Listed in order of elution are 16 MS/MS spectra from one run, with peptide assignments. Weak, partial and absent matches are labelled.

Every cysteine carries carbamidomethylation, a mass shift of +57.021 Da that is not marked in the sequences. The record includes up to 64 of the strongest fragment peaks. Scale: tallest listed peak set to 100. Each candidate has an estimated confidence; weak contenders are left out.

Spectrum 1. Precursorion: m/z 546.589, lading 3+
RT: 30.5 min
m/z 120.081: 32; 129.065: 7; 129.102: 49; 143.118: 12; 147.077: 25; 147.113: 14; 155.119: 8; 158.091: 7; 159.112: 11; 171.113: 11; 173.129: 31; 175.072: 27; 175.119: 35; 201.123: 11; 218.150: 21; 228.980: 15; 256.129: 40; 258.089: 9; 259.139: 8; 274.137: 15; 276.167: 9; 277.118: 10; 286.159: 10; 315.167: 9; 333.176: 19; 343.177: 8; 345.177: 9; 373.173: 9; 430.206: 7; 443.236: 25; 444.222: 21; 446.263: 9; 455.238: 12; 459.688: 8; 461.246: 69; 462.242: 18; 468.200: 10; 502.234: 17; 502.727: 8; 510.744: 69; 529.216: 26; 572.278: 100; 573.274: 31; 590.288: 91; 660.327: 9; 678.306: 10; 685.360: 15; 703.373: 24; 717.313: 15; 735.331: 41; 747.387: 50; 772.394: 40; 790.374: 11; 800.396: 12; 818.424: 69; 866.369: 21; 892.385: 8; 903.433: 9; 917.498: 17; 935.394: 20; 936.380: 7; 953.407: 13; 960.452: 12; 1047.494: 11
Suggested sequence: KGEFESGMS[-18.0106]LEGQTR - 0.80; KGEFESGMSLE[-18.0106]GQTR - 0.05
Positional isomers that this scan does not fully resolve.
Interpreted peaks (best match):
  175.119 y1
  276.167 y2
  461.246 y4
  590.288 y5
  703.373 y6
  772.394 y7
  903.433 y8
  960.452 y9
  1047.494 y10
  315.167 b3
  678.306 b6
  735.331 b7
  866.369 b8
  935.394 b9
  468.200 b9++
  158.091 y1-NH3
  259.139 y2-NH3
  443.236 y4-H2O
  572.278 y5-H2O
  685.360 y6-H2O
  444.222 b4-H2O
  717.313 b7-H2O
  459.688 b9-NH3++
  258.089 int(GMS[-18.0106])
  277.118 int(EF)
  120.081 imm(F)

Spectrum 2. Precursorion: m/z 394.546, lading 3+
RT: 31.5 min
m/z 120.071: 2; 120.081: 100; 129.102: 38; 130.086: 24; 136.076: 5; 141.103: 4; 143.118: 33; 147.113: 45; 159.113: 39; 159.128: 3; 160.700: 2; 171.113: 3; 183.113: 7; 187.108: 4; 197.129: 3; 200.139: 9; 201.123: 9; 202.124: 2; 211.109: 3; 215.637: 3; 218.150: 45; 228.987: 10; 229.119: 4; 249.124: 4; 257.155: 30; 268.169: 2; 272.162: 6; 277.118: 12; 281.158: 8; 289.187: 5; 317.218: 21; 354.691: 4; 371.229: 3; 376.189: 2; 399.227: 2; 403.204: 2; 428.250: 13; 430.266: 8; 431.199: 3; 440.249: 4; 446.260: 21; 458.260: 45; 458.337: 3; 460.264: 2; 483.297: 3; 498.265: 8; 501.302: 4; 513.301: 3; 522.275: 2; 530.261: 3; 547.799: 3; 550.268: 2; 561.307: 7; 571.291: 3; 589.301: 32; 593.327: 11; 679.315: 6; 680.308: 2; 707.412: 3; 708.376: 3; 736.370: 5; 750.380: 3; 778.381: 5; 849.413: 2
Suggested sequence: SVKE[+14.0157]MFEVAK - 0.65; SVK[+14.0157]EMFEVAK - 0.25
Positional isomers that this scan does not fully resolve.
Interpreted peaks (best match):
  147.113 y1
  218.150 y2
  317.218 y3
  159.113 y3++
  446.260 y4
  593.327 y5
  498.265 y8++
  547.799 y9++
  187.108 b2
  458.260 b4
  589.301 b5
  736.370 b6
  129.102 y1-H2O
  130.086 y1-NH3
  200.139 y2-H2O
  201.123 y2-NH3
  428.250 y4-H2O
  849.413 y7-H2O
  440.249 b4-H2O
  571.291 b5-H2O
  430.266 a4
  561.307 a5
  708.376 a6
  143.118 int(VA-CO)
  171.113 int(VA)
  211.109 int(EV-H2O)
  229.119 int(EV)
  249.124 int(FE-CO)
  272.162 int(KE[+14.0157])
  277.118 int(FE)
  371.229 int(VKE[+14.0157])
  376.189 int(FEV)
  403.204 int(KE[+14.0157]M)
  550.268 int(KE[+14.0157]MF)
  120.081 imm(F)
  202.124 y2-NH3 iso1

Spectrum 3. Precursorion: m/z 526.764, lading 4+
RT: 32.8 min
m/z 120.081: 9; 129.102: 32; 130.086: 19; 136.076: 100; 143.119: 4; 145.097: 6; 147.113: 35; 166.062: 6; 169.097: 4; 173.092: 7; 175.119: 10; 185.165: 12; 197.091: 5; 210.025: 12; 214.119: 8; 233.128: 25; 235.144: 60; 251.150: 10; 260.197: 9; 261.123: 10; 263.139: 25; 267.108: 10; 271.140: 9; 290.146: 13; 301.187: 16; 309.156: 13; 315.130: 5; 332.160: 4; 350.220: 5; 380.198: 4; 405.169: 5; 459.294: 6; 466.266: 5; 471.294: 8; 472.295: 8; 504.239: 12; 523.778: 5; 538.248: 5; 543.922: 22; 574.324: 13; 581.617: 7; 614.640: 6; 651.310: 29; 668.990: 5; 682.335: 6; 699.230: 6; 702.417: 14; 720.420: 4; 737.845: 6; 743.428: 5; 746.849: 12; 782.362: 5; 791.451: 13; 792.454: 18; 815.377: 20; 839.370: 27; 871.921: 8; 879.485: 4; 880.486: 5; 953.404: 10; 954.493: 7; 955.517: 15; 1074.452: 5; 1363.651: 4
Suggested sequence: VYVIHEW[+15.9949]DDTQKDQALK - 0.75
Interpreted peaks:
  147.113 y1
  260.197 y2
  459.294 y4
  574.324 y5
  702.417 y6
  466.266 y8++
  523.778 y9++
  1363.651 y11
  682.335 y11++
  746.849 y12++
  815.377 y13++
  543.922 y13+++
  871.921 y14++
  581.617 y14+++
  614.640 y15+++
  668.990 y16+++
  263.139 b2
  129.102 y1-H2O
  130.086 y1-NH3
  737.845 y12-H2O++
  235.144 a2
  251.150 int(IH)
  267.108 int(HE)
  315.130 int(DQA)
  350.220 int(VIH)
  136.076 imm(Y)

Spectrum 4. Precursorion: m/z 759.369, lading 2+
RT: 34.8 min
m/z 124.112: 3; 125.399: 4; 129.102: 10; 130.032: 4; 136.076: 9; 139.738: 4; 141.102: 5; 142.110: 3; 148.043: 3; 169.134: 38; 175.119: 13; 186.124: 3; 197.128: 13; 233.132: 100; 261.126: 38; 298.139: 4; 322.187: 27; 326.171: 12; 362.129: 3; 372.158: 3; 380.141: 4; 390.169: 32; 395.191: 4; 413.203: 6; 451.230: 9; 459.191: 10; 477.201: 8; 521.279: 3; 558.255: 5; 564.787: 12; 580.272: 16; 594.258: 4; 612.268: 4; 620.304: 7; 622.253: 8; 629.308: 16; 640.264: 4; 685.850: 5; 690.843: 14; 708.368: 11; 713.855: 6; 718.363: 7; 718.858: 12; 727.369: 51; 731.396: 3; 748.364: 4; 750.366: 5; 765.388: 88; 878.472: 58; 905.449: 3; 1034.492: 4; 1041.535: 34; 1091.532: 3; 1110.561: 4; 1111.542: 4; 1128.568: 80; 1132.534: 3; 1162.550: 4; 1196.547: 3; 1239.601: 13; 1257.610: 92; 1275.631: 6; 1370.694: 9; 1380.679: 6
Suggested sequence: unassigned

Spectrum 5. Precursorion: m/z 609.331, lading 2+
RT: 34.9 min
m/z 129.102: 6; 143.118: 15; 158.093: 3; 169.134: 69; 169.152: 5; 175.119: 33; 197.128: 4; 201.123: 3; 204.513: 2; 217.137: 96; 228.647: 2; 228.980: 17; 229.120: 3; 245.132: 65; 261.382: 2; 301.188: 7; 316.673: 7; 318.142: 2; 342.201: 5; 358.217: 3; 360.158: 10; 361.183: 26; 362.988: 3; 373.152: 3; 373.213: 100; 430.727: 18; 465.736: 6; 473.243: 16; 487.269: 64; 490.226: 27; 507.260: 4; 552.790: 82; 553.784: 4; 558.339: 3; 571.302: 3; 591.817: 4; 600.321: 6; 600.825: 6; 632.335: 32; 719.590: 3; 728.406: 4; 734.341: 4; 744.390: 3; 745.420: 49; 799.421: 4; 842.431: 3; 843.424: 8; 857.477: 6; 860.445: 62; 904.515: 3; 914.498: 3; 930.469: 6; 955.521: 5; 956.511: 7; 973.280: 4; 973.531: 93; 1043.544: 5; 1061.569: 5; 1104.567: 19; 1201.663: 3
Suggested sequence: LMLDLK[+14.0157]EGER - 0.90
Monoisotopic mass: 1216.6486 Da
Backbone bonds with an ion: 9 of 9
Interpreted peaks:
  175.119 y1
  361.183 y3
  490.226 y4
  632.335 y5
  316.673 y5++
  745.420 y6
  373.213 y6++
  860.445 y7
  430.727 y7++
  973.531 y8
  487.269 y8++
  1104.567 y9
  552.790 y9++
  245.132 b2
  358.217 b3
  473.243 b4
  857.477 b7
  914.498 b8
  1043.544 b9
  158.093 y1-NH3
  842.431 y7-H2O
  843.424 y7-NH3
  955.521 y8-H2O
  956.511 y8-NH3
  217.137 a2
  600.321 p-H2O++
  201.123 int(LD-CO)
  229.120 int(LD)
  342.201 int(LDL)
  360.158 int(MLD)
  600.825 p-H2O++ iso1

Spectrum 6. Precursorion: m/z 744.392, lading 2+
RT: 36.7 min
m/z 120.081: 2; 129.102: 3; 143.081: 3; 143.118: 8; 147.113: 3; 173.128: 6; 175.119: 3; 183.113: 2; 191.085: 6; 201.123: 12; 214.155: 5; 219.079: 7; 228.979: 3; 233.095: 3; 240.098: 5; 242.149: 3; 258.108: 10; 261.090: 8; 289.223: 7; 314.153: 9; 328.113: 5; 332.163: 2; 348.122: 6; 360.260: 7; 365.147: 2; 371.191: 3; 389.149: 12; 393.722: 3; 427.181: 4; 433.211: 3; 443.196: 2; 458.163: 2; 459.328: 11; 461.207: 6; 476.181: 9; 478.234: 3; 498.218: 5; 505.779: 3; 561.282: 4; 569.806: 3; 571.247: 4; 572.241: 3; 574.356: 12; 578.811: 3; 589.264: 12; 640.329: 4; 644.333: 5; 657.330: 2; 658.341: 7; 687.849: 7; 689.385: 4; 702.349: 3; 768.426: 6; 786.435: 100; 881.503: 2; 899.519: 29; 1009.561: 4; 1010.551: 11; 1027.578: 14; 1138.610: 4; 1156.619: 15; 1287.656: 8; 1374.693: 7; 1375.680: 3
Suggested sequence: ISMEQLPDDVAK[+14.0157]K - 0.90
Monoisotopic mass: 1486.7701 Da
Backbone bonds with an ion: 12 of 12
Interpreted peaks:
  147.113 y1
  289.223 y2
  360.260 y3
  459.328 y4
  574.356 y5
  689.385 y6
  786.435 y7
  393.722 y7++
  899.519 y8
  1027.578 y9
  1156.619 y10
  578.811 y10++
  1287.656 y11
  644.333 y11++
  1374.693 y12
  687.849 y12++
  201.123 b2
  332.163 b3
  461.207 b4
  589.264 b5
  702.349 b6
  129.102 y1-H2O
  768.426 y7-H2O
  881.503 y8-H2O
  1009.561 y9-H2O
  1010.551 y9-NH3
  505.779 y9-NH3++
  1138.610 y10-H2O
  569.806 y10-H2O++
  183.113 b2-H2O
  314.153 b3-H2O
  443.196 b4-H2O
  572.241 b5-NH3
  173.128 a2
  433.211 a4
  191.085 int(SM-CO)
  214.155 int(AK[+14.0157])
  219.079 int(SM)
  233.095 int(ME-CO)
  240.098 int(EQ-H2O)
  242.149 int(QL)
  258.108 int(EQ)
  261.090 int(ME)
  328.113 int(PDD)
  348.122 int(SME)
  371.191 int(EQL)
  389.149 int(MEQ)
  427.181 int(PDDV)
  476.181 int(SMEQ)
  498.218 int(PDDVA)
  640.329 int(PDDVAK[+14.0157])

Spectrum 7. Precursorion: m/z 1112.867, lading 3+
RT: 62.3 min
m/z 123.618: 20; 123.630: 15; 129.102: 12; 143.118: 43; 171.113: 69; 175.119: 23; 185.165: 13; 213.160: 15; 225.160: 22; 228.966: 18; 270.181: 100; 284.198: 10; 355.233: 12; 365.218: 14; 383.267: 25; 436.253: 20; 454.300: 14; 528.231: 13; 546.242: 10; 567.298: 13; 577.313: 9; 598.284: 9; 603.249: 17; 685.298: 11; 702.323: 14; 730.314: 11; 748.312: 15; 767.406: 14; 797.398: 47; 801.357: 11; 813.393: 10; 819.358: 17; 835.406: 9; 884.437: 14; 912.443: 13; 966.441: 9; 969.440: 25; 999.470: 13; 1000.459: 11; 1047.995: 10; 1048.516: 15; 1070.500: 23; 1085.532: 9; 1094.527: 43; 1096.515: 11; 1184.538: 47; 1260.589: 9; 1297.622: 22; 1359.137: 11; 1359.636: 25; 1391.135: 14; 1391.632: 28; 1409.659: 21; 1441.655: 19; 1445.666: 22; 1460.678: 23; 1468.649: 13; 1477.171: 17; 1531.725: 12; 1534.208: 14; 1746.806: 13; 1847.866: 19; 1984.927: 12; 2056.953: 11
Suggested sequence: AVVLATGGM[+15.9949]GMLYAHTTNAYINTGDGYSMALR at M+1 - 0.95
Monoisotopic mass: 3334.5785 Da
Backbone bonds with an ion: 18 of 31
Interpreted peaks:
  175.119 y1
  577.313 y5
  797.398 y7
  969.440 y9
  1070.500 y10
  1184.538 y11
  1297.622 y12
  1460.678 y13
  1531.725 y14
  1746.806 y16
  1847.866 y17
  1984.927 y18
  1260.589 y23++
  1391.135 y26++
  1441.655 y27++
  1477.171 y28++
  171.113 b2
  270.181 b3
  383.267 b4
  454.300 b5
  1359.137 y26-CH4SO++
  1409.659 y27-CH4SO++
  1468.649 y28-NH3++
  143.118 a2
  185.165 int(VL-CO)
  213.160 int(VL)
  284.198 int(VLA)
  1359.636 y26-CH4SO++ iso1
  1391.632 y26++ iso1

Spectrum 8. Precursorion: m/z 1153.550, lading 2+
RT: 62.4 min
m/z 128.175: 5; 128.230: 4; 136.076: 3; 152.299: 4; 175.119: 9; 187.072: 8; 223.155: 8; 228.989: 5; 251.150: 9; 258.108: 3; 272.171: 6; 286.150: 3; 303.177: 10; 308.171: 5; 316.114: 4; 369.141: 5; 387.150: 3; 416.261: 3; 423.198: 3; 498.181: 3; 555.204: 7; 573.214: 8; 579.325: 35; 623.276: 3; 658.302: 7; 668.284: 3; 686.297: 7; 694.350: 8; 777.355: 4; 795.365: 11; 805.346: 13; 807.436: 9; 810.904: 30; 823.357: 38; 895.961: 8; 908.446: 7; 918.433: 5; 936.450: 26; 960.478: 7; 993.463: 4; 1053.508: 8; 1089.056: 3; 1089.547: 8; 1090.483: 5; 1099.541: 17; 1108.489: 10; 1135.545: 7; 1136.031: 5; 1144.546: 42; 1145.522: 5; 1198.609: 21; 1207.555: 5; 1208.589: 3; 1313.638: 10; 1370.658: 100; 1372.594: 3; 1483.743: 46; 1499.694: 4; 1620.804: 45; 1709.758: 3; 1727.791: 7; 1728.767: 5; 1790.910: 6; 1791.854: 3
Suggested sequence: none found

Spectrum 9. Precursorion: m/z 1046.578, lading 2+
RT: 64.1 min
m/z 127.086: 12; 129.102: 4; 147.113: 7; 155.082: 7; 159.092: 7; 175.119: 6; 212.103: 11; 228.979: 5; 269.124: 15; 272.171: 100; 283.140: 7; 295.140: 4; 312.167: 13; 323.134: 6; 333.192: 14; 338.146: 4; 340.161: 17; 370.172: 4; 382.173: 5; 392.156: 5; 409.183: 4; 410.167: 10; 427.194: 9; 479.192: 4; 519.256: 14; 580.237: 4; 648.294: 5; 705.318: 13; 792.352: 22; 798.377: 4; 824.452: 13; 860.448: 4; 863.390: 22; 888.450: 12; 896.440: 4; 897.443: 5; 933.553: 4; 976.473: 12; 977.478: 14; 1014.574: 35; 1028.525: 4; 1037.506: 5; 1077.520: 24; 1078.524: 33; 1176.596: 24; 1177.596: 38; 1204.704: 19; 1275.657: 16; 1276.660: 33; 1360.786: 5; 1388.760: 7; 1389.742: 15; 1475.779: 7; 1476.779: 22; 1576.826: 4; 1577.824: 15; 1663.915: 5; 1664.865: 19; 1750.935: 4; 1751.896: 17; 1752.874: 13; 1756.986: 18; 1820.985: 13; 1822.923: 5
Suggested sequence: KM[+15.9949]AE[+14.0157]ELGVPLLGQVPLDPR - 0.15; KM[+15.9949]AEE[+14.0157]LGVPLLGQVPLDPR - 0.15; K[+14.0157]M[+15.9949]AEELGVPLLGQVPLDPR - 0.05
Positional isomers that this scan does not fully resolve.
Interpreted peaks (best match):
  175.119 y1
  272.171 y2
  1204.704 y11
  1360.786 y13
  888.450 b8
  1820.985 b17
  370.172 y3-NH3
  824.452 b8-CH4SO
  1756.986 b17-CH4SO
  1014.574 p-CH4SO++

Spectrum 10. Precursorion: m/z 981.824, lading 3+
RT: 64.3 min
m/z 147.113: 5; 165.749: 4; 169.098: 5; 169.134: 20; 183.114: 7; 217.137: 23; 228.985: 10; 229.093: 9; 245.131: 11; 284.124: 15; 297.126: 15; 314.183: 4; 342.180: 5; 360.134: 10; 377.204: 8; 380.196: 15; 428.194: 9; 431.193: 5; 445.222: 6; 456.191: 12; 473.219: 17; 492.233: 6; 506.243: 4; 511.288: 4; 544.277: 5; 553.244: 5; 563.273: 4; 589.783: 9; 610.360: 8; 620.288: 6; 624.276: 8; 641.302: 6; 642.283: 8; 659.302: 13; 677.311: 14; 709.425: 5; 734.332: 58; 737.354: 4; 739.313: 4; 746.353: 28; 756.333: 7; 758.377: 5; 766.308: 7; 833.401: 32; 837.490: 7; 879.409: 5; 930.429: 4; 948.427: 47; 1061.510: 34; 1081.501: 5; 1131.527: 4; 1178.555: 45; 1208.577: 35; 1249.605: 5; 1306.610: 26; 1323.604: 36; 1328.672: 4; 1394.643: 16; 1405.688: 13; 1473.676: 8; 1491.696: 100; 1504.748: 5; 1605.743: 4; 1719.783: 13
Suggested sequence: VSTPVNWEP[+15.9949]GKEVVVGAPTTLMEAEMR - 0.25; VSTPVNW[+15.9949]EPGKEVVVGAPTTLMEAEMR - 0.10
Positional isomers that this scan does not fully resolve.
Interpreted peaks (best match):
  506.243 y4
  766.308 y6
  879.409 y7
  1081.501 y9
  1178.555 y10
  589.783 y10++
  1249.605 y11
  1306.610 y12
  1405.688 y13
  1504.748 y14
  1328.672 y24++
  431.193 y7-H2O++
  169.098 b2-H2O
  1323.604 b12-NH3

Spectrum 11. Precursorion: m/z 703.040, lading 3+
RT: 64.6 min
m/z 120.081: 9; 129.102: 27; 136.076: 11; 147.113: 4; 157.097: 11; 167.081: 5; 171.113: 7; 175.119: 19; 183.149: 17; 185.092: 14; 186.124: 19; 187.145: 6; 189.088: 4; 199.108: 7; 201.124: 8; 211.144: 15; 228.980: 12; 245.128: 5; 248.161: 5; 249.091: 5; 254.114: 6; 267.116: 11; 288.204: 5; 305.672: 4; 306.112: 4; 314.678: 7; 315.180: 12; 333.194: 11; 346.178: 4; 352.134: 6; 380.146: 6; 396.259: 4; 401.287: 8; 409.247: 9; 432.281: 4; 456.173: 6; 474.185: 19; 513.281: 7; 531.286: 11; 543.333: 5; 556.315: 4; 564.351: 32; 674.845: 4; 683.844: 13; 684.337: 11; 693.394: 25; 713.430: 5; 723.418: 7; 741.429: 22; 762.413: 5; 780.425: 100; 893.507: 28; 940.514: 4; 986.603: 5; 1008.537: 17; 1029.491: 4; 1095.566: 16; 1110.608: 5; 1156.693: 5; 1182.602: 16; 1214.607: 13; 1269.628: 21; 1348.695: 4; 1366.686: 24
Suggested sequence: unknown

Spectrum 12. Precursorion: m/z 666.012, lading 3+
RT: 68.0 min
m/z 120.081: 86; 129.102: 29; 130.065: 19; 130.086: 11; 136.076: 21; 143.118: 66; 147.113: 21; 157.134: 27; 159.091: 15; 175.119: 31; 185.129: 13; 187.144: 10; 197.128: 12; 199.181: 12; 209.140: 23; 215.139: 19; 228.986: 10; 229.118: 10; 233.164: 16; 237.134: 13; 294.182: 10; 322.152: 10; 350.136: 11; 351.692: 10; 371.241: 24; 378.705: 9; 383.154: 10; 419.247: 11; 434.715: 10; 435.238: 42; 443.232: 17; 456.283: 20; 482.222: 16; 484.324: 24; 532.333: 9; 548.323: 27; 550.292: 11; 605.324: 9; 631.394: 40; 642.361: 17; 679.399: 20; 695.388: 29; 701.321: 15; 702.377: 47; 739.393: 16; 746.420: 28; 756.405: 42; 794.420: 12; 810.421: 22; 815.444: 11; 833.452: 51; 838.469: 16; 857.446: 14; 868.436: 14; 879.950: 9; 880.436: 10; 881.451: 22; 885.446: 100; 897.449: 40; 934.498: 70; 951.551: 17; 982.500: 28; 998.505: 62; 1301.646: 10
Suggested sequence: ALK[+14.0157]EWNELTSDFIIM[+15.9949]R - 0.65; ALKE[+14.0157]WNELTSDFIIM[+15.9949]R - 0.20
Positional isomers that this scan does not fully resolve.
Interpreted peaks (best match):
  175.119 y1
  322.152 y2
  435.238 y3
  548.323 y4
  695.388 y5
  810.421 y6
  897.449 y7
  998.505 y8
  185.129 b2
  456.283 b4
  642.361 b5
  756.405 b6
  378.705 b6++
  885.446 b7
  443.232 b7++
  550.292 b9++
  1301.646 b11
  371.241 y3-CH4SO
  484.324 y4-CH4SO
  631.394 y5-CH4SO
  746.420 y6-CH4SO
  833.452 y7-CH4SO
  934.498 y8-CH4SO
  434.715 b7-NH3++
  157.134 a2
  187.144 int(LT-CO)
  197.128 int(LT-H2O)
  215.139 int(LT)
  350.136 int(SDF)
  120.081 imm(F)
  159.091 imm(W)

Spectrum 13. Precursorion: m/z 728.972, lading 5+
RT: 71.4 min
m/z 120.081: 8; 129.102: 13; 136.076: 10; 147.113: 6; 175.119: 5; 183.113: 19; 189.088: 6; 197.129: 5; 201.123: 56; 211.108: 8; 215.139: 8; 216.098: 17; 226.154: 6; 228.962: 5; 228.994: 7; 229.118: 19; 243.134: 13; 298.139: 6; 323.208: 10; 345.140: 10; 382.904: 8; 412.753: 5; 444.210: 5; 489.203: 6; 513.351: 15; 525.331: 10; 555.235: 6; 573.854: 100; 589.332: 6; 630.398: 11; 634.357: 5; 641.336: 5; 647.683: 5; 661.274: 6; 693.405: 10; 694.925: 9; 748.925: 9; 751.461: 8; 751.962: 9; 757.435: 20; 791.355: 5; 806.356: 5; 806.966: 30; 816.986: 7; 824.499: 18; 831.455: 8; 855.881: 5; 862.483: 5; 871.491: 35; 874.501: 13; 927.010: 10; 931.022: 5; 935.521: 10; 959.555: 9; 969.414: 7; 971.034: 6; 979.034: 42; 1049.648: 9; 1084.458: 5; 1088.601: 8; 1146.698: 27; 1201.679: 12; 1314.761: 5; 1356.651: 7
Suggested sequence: SE[+14.0157]NM[+15.9949]KWYNGPTLEEALDMLEIPPKPVDKPLR - 0.20; SE[+14.0157]NMKW[+15.9949]YNGPTLEEALDMLEIPPKPVDKPLR - 0.10; SENM[+15.9949]K[+14.0157]WYNGPTLEEALDMLEIPPKPVDKPLR - 0.05
Positional isomers that this scan does not fully resolve.
Interpreted peaks (best match):
  175.119 y1
  513.351 y4
  824.499 y7
  412.753 y7++
  1049.648 y9
  525.331 y9++
  1146.698 y10
  573.854 y10++
  382.904 y10+++
  630.398 y11++
  694.925 y12++
  751.461 y13++
  816.986 y14++
  874.501 y15++
  931.022 y16++
  345.140 b3
  806.356 b6
  969.414 b7
  661.274 b11-NH3++
  323.208 int(PPK)
  489.203 int(DMLE)
  634.357 int(PPKPVD)
  136.076 imm(Y)
  751.962 y13++ iso1

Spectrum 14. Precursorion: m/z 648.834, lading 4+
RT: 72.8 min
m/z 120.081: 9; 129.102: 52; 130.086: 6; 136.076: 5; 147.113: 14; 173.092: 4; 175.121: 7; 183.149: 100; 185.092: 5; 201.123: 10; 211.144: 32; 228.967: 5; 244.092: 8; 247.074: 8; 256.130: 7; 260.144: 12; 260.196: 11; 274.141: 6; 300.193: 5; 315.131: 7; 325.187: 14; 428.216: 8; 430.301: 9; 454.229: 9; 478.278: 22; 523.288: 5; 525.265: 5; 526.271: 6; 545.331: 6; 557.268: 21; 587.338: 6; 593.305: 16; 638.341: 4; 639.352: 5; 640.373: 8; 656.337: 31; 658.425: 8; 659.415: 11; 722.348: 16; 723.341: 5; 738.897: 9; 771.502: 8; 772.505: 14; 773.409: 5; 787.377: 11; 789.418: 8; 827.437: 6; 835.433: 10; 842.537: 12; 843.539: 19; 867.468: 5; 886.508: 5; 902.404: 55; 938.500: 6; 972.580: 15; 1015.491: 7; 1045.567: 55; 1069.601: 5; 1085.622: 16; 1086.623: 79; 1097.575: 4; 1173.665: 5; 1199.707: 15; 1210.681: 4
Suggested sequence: none found

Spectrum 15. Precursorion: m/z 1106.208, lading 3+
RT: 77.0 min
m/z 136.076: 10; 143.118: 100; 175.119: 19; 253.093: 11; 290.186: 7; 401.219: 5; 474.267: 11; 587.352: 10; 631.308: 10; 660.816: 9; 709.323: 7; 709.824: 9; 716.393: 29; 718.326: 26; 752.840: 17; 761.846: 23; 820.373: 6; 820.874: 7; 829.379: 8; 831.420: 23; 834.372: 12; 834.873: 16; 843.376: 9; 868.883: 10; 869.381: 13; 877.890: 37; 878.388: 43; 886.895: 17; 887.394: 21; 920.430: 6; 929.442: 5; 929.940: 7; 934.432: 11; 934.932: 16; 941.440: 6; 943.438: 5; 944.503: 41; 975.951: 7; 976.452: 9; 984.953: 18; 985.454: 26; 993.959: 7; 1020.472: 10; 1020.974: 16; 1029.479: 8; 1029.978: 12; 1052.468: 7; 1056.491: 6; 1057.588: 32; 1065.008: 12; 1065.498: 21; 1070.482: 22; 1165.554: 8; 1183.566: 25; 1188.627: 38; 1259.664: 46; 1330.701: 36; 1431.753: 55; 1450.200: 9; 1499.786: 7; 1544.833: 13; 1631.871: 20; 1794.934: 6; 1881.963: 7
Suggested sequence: unknown

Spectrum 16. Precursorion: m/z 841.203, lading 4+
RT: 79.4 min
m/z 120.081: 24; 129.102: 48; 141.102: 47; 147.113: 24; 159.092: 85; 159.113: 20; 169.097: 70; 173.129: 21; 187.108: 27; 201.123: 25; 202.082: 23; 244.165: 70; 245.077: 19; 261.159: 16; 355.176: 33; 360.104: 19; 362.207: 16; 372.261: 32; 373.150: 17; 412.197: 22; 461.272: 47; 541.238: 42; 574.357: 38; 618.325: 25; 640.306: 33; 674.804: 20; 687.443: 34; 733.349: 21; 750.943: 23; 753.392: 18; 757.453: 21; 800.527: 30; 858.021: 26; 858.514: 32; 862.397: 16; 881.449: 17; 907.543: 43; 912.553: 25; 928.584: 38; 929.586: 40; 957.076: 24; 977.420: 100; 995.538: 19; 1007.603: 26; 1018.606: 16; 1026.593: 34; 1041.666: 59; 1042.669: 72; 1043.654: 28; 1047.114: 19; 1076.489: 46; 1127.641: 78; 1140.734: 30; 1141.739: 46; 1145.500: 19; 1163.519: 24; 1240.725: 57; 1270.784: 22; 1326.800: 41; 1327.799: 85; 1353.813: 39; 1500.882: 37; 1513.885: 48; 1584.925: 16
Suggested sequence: KNN[+0.9840]FLDENVSDATVVTLFLLTNANELLKPK - 0.55; KN[+0.9840]NFLDENVSDATVVTLFLLTNANELLKPK - 0.40
Positional isomers that this scan does not fully resolve.
Interpreted peaks (best match):
  147.113 y1
  244.165 y2
  372.261 y3
  912.553 y8
  1026.593 y9
  1127.641 y10
  1240.725 y11
  1353.813 y12
  1500.882 y13
  750.943 y13++
  907.543 y16++
  957.076 y17++
  1007.603 y18++
  618.325 b5
  733.349 b6
  862.397 b7
  674.804 b12++
  129.102 y1-H2O
  1145.500 b10-NH3
  362.207 int(TLF)
  120.081 imm(F)

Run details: Sample conditions: organism: Metallosphaera javensis; material: whole cells; treatment: none (host monoculture). Peptides were generated by digestion with trypsin. Instrument: Orbitrap Exploris 480 (fragmentation by HCD).